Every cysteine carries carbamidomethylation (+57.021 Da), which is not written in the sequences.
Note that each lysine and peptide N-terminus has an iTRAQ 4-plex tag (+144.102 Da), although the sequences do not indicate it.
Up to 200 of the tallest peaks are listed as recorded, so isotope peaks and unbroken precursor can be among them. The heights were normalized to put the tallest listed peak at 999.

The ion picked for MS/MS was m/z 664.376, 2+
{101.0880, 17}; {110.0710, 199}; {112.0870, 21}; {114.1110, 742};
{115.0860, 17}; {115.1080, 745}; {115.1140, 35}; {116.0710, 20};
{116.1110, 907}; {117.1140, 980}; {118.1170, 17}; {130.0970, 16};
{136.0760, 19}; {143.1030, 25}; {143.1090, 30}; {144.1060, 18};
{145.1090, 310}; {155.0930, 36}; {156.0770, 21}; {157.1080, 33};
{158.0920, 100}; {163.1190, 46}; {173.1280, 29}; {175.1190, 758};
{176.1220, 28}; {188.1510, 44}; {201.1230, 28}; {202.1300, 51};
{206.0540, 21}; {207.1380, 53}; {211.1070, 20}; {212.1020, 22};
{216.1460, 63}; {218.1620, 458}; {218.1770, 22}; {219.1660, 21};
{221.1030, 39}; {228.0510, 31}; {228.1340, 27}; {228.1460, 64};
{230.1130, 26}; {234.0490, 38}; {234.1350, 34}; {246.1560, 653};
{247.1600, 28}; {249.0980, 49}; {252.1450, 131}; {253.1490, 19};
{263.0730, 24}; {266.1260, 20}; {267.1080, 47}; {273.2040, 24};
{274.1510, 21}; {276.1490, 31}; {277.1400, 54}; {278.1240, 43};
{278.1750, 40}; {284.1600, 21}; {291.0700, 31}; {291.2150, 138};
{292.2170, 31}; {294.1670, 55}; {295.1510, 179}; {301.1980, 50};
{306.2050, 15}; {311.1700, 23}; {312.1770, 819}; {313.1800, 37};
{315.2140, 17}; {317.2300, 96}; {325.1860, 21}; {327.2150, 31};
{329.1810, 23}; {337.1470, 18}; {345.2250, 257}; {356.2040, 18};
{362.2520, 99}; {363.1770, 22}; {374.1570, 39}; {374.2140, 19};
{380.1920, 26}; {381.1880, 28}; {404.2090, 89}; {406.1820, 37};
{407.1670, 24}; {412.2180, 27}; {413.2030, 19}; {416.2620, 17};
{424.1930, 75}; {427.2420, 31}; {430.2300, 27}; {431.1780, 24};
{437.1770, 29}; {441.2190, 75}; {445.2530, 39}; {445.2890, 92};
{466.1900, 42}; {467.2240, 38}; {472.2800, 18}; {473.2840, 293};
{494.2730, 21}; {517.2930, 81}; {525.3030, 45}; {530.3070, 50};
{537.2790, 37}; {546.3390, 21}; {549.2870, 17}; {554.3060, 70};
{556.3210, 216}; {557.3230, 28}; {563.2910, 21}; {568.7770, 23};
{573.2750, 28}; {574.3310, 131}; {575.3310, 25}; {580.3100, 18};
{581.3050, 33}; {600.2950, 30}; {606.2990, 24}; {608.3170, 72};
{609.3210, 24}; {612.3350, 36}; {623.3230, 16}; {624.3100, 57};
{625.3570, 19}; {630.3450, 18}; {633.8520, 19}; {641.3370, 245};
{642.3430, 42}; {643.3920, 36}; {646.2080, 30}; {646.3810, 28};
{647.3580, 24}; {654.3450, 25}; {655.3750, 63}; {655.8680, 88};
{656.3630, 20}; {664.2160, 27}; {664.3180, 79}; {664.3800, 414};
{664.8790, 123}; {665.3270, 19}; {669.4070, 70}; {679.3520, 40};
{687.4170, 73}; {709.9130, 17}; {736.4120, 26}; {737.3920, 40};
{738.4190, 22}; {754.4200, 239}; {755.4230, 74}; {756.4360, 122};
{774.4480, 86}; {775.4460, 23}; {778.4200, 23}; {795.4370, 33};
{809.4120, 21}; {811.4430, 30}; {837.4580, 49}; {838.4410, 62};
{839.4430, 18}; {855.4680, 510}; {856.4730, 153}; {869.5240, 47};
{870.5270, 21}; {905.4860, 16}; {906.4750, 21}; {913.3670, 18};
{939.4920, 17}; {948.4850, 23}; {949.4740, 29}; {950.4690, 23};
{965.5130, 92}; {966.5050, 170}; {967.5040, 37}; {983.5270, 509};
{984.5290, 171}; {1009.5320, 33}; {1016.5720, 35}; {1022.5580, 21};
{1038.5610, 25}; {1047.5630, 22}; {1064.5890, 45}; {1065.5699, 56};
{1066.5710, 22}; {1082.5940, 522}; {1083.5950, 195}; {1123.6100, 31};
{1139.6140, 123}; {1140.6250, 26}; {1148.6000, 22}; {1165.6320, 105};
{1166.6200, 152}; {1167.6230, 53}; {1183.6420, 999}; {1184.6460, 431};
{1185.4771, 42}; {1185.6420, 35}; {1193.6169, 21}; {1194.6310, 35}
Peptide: TVQTLSLEHR (confidence 0.99)
Modifications: only the fixed ones; Calculated mass: 1326.7377 Da; Matched intensity: 71%; Bond coverage: 9 of 9; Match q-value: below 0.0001; Protein match: Espin (Espn, Q9ET47); Residues: 326-335; Protein's organism: Mus musculus; Measured neutral mass: 1326.737 Da
Fragment assignments:
mz,ion
110.0710,Imm-H
112.0870,Imm-R-NH3
114.1110,tag reporter
115.1080,tag reporter
115.1140,tag reporter
116.1110,tag reporter
117.1140,tag reporter
118.1170,tag reporter isotope
145.1090,tag ion
157.1080,y1-H2O+
158.0920,y1-NH3+
173.1280,internal LS-CO
175.1190,y1+
176.1220,y1+ isotope
201.1230,internal LS
212.1020,internal QT-H2O
218.1620,a1+
219.1660,a1+ isotope
228.1340,internal VQ
230.1130,internal QT
246.1560,b1+
247.1600,b1+ isotope
249.0980,internal EH-H2O
267.1080,internal EH
294.1670,y2-H2O+
295.1510,y2-NH3+
311.1700,internal VQT-H2O
312.1770,y2+
313.1800,y2+ isotope
317.2300,a2+
327.2150,b2-H2O+
329.1810,internal VQT
345.2250,b2+
380.1920,internal LEH
424.1930,y3-NH3+
430.2300,internal QTLS
441.2190,y3+
445.2890,a3+
467.2240,internal SLEH
473.2840,b3+
537.2790,y4-NH3+
546.3390,a4+
554.3060,y4+
556.3210,b4-H2O+
557.3230,b4-H2O+ isotope
574.3310,b4+
575.3310,b4+ isotope
623.3230,y5-H2O+
624.3100,y5-NH3+
641.3370,y5+
642.3430,y5+ isotope
655.3750,p-H2O++
655.8680,p-NH3++
664.3800,p++
664.8790,p++ isotope
669.4070,b5-H2O+
687.4170,b5+
736.4120,y6-H2O+
737.3920,y6-NH3+
754.4200,y6+
755.4230,y6+ isotope
756.4360,b6-H2O+
774.4480,b6+
775.4460,b6+ isotope
837.4580,y7-H2O+
838.4410,y7-NH3+
839.4430,y7-NH3+ isotope
855.4680,y7+
856.4730,y7+ isotope
869.5240,b7-H2O+
870.5270,b7-H2O+ isotope
965.5130,y8-H2O+
966.5050,y8-NH3+
967.5040,y8-NH3+ isotope
983.5270,y8+
984.5290,y8+ isotope
1016.5720,b8+
1064.5890,y9-H2O+
1065.5699,y9-NH3+
1066.5710,y9-NH3+ isotope
1082.5940,y9+
1083.5950,y9+ isotope

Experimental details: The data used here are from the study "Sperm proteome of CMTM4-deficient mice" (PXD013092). The specimen is from Mus musculus. Conditions of this sample: material: sperm; itraq mix: Cmtm4 knockout and wild type. The digest was prepared with trypsin. MS instrument: Q Exactive.